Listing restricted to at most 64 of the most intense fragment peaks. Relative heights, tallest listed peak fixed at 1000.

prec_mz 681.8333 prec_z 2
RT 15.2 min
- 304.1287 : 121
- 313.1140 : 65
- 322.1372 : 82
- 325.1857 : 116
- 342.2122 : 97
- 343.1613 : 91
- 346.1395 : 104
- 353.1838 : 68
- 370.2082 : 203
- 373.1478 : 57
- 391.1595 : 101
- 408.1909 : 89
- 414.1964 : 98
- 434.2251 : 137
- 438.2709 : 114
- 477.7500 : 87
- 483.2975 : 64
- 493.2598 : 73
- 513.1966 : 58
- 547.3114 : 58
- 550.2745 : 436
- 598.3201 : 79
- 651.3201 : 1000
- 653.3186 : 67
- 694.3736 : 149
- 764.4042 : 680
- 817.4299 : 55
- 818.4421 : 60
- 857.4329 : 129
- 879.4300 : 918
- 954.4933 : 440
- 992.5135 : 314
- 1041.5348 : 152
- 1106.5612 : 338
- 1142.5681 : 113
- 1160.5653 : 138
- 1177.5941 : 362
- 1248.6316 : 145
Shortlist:
1) GYTSPYFITDAK (prob. 0.99)
Elemental formula: C64H91N13O20; Error: +1.3 ppm; Intensity explained: 23%; Bonds covered: 8 of 11
Peak annotations: 304.1287 b3-18, 322.1372 b3, 391.1595 b4-18, 408.1909 PYF internal, 434.2251 y4, 477.7500 y8^2, 547.3114 y5, 653.3186 y11^2, 694.3736 y6, 857.4329 y7, 954.4933 y8, 1041.5348 y9, 1142.5681 y10

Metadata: Mycelial lysates of GFP-tagged strains were immunoprecipitated with GFP-trap. Co-precipitated proteins were checked by SDS-PAGE and identified by LC-MS/MS on a Q Exactive. Conditions of this sample: organism: Aspergillus nidulans. Peptides were produced with trypsin as the protease. Instrument: Q Exactive, HCD.